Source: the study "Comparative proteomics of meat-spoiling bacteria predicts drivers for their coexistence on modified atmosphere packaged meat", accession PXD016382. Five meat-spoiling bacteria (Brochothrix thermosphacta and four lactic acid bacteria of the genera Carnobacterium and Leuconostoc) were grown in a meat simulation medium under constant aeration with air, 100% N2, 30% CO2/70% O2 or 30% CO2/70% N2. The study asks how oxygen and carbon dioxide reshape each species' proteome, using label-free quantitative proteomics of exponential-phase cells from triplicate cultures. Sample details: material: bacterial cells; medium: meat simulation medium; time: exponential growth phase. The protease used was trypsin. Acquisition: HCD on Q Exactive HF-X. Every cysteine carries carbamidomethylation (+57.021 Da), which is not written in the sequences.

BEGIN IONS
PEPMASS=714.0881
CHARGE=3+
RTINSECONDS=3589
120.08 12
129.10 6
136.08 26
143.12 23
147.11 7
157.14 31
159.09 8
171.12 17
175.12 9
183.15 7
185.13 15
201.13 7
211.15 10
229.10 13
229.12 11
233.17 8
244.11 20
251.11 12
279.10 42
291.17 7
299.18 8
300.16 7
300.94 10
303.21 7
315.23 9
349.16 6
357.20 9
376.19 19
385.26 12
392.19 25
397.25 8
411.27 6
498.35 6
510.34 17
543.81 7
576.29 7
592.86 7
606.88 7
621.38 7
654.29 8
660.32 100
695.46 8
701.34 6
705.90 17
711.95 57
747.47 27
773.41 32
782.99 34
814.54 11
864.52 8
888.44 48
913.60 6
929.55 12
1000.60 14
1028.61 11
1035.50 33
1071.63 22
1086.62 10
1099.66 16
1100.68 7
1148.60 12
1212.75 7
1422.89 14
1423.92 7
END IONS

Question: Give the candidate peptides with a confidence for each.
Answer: AINNYAAPLLADVSTKLPLR
Probability: 0.99

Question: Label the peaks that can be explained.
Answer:
136.08	imm Y
157.14	a2
175.12	y1
185.13	b2
299.18	b3
300.16	int. LAD
349.16	int. NYA
385.26	y3
498.35	y4
576.29	b5
606.88	y11^2+
701.34	b7-17
711.95	y13^2+
747.47	y14^2+
782.99	y15^2+
864.52	y16^2+
913.60	y8
1028.61	y9
1099.66	y10
1212.75	y11
1422.89	y13
Likely also present: YDLFDLPMAGER, charge 2, m/z 713.85; its peaks: b2 279.10, b5 654.29, y6 660.32, y7 773.41, y8 888.44, y9 1035.50